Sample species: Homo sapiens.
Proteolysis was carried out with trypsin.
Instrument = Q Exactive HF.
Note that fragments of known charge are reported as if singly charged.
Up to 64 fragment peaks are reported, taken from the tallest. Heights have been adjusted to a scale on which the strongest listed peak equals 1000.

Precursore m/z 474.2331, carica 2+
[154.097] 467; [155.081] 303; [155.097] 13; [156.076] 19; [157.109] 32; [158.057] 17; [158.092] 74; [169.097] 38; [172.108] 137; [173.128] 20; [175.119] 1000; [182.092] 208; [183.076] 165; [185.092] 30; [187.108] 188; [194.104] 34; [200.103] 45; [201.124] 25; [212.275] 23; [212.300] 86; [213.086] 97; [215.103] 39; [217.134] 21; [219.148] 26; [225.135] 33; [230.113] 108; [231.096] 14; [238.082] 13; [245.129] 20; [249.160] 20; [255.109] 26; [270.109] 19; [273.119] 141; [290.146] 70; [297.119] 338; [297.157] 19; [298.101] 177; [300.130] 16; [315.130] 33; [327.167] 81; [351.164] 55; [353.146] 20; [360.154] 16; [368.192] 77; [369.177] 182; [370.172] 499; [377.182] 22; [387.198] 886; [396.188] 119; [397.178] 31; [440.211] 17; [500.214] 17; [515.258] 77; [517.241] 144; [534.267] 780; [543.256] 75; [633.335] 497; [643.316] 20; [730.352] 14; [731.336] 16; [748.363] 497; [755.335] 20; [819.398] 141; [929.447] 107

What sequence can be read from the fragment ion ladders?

Precursor record: m/z 474.2331 | charge 2+ | neutral mass 946.452 Da.

Reading from the C-terminal end, the y series starts at water plus a proton (19.018):
y1 175.119: +156.101 = R
y2 290.146: +115.027 = D
y3 387.198: +97.052 = P
y4 534.267: +147.069 = F
y5 633.335: +99.068 = V
y6 748.363: +115.028 = D
y7 819.398: +71.035 = A
From the final y ion to the full peptide (MH+): 128.06 = Q

b series, read from the N-terminus, starting from a proton (1.007):
b2 200.103: +199.096 = a gap that fits A + Q (order open)
b3 315.130: +115.027 = D

Peptide: QADVFPDR | calculated mass: 946.451 Da.

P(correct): 0.99
Fragment annotation: y1 at 175.119, y2 at 290.146, y3 at 387.198, y4 at 534.267, y5 at 633.335, y6 at 748.363, y7 at 819.398, b2 at 200.103, b3 at 315.130, y1-H2O at 157.109, y1-NH3 at 158.092, y2-NH3 at 273.119, y3-NH3 at 370.172, y4-NH3 at 517.241, y6-H2O at 730.352, y6-NH3 at 731.336, b2-H2O at 182.092, b2-NH3 at 183.076, b3-H2O at 297.119, b3-NH3 at 298.101, b4-H2O at 396.188, b5-H2O at 543.256, b7-H2O at 755.335, a2 at 172.108, internal PD-CO at 185.092, internal DV-CO at 187.108, internal PD at 213.086, internal DV at 215.103, internal FP-CO at 217.134, internal FP at 245.129, internal FPD at 360.154